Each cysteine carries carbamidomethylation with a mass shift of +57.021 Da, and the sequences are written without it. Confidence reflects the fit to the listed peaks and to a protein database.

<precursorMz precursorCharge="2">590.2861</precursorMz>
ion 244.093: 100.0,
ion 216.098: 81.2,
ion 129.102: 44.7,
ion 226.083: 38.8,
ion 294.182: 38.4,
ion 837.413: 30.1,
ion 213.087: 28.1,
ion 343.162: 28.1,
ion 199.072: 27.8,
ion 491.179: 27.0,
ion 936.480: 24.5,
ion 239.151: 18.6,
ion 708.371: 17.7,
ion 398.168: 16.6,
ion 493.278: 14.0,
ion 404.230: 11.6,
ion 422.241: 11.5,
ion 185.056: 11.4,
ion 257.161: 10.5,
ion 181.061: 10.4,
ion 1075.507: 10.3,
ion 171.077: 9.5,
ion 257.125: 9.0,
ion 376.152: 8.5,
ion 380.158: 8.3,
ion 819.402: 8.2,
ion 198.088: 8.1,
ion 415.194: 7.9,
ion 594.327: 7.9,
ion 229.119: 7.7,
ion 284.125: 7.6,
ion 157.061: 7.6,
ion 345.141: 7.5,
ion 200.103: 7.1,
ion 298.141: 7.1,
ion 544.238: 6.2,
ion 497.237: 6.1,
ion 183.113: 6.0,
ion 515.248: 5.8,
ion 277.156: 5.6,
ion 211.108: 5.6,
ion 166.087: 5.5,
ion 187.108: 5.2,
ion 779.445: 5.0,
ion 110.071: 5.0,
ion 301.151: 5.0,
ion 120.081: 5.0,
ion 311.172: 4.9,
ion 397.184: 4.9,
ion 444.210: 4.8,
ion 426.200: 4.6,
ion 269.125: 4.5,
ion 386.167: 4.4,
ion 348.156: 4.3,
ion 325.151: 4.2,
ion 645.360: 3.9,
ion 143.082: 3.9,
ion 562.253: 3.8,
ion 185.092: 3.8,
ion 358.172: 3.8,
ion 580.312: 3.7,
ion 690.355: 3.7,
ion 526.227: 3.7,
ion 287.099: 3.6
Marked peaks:
- 166.087: y1
- 294.182: y2
- 422.241: y3
- 493.278: y4
- 594.327: y5
- 708.371: y6
- 837.413: y7
- 936.480: y8
- 244.093: b2
- 343.162: b3
- 277.156: y2-NH3
- 404.230: y3-H2O
- 690.355: y6-H2O
- 819.402: y7-H2O
- 226.083: b2-H2O
- 325.151: b3-H2O
- 216.098: a2
- 200.103: int(AQ)
- 211.108: int(EV-H2O)
- 229.119: int(EV)
- 257.161: int(QK)
- 301.151: int(TAQ)
- 345.141: int(ENT)
- 415.194: int(NTAQ)
- 444.210: int(VENT)
- 120.081: immonium F
Peptide call: NEVENTAQKF (confidence 0.99)
Mass error: +0.7 ppm
Share of listed intensity explained: 58%
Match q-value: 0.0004
Taxon: Caenorhabditis elegans
Precursor neutral mass: 1178.558 Da
Stretches of unproven order: N1-E2

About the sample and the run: Biological source: Caenorhabditis elegans. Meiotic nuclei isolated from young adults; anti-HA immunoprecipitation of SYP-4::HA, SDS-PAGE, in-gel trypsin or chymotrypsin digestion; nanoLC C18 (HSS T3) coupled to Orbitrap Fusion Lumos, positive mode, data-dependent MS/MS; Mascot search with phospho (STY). The digesting enzyme was chymotrypsin.